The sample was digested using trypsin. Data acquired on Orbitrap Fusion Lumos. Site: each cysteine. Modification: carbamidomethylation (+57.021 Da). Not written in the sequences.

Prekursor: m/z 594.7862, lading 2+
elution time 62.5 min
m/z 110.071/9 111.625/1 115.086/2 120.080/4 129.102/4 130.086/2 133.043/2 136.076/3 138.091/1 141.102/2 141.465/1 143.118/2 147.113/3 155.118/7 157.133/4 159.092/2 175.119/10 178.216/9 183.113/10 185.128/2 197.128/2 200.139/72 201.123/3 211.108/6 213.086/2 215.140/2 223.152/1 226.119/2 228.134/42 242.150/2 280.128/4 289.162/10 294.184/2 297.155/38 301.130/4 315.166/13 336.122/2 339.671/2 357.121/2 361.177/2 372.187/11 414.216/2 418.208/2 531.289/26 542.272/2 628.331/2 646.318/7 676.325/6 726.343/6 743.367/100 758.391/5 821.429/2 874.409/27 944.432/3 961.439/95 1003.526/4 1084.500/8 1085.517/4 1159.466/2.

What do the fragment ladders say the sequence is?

Converting the precursor at m/z 594.7862 (2+) to neutral mass gives 1187.558 Da.

From a start of water plus a proton (19.018), the y ions read from the C-terminal end:
y1 175.119: +156.101 = R
y2 289.162: +114.043 = N
y3 418.208: +129.046 = E
y4 531.289: +113.081 = L/I
y5 646.318: +115.029 = D
y6 743.367: +97.049 = P
y7 874.409: +131.042 = M
y8 961.439: +87.030 = S
The gap from the last y ion to the whole peptide (MH+) is 227.13, which corresponds to a gap that could be A + R, or L/I + N, or Q + V

b-ion series, N-terminus onward, starting at 1.007 (a proton):
b2 228.134: +227.127 = a gap that could be A + R, or L/I + N, or Q + V
b3 315.166: +87.032 = S

Combined: [gap 227.127]SMPDLENR. These steps give only the mass of each gap. I and L are not distinguished.

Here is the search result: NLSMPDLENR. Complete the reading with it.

- NL: calculated 227.127, observed 227.127
Total: 1187.560 Da calculated, 1187.558 Da from the precursor.

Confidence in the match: 99%
What each peak is: 175.119 (y1) | 183.113 (int LS-H2O) | 200.139 (a2) | 201.123 (int LS) | 211.108 (b2-NH3) | 213.086 (int PD) | 228.134 (b2) | 289.162 (y2) | 297.155 (b3-H2O) | 315.166 (b3) | 372.187 (y6(2+)) | 418.208 (y3) | 531.289 (y4) | 646.318 (y5) | 726.343 (y6-NH3) | 743.367 (y6) | 874.409 (y7) | 961.439 (y8)